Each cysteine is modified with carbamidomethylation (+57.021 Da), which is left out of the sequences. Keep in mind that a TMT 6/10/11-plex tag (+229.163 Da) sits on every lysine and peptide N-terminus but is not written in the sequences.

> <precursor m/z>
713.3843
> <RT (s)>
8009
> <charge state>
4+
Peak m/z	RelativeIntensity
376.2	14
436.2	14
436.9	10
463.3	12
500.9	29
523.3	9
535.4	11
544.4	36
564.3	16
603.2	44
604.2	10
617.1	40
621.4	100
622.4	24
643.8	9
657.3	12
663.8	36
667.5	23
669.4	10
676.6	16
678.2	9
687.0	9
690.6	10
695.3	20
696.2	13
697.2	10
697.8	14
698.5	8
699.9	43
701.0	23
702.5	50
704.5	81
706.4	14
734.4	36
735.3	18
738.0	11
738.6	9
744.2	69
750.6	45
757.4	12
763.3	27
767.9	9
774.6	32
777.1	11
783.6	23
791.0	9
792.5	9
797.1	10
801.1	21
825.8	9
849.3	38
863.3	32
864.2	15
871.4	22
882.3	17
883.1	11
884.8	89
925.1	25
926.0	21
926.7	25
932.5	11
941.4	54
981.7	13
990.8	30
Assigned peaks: 376.2 y1; 463.3 y2; 500.9 b6 2+ or y12 3+; 544.4 b7 2+; 564.3 y3; 603.2 b3; 604.2 b3 13C; 621.4 y4; 622.4 y4 13C; 699.9 y11 2+; 734.4 y5; 735.3 y5 13C; 750.6 y12 2+; 783.6 b11 2+; 801.1 y13 2+; 849.3 b12 2+; 863.3 b5; 864.2 b5 13C; 871.4 y6; 884.8 b13 2+; 941.4 b14 2+; 990.8 b15 2+
Leading candidate: EEDLFHSYTTIMALVHLGTSK (almost certain, 99%)
Modified residues: only the fixed ones
Formula: C123[13C]8H206N28[15N]2O38S
Theoretical neutral mass: 2849.5039 Da
Precursor error: +1.5 ppm
Explained intensity: 49%
Cleavages seen: 16 of 20
Organism: Mus musculus
Measured neutral mass: 2849.508 Da
Order not shown by the fragments: E1-D3, L4-F5, H6-S7

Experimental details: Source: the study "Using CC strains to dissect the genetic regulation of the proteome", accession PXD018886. Organism(s): Mus musculus. Liver proteomes from male and female mice of 58 Collaborative Cross inbred strains were profiled to study genetic and sex regulation of protein abundance and map protein QTLs. Samples were multiplexed in twelve TMT11plex sets with a pooled reference channel, each fractionated before LC-MS/MS. The sample: material: liver; strain: Collaborative Cross inbred strains (mixed); mixed: 10 Collaborative Cross mice of both sexes plus pooled reference channel. Protease used: trypsin. Acquired on Orbitrap Fusion Lumos with CID. Fragment tolerance: 0.5 m/z.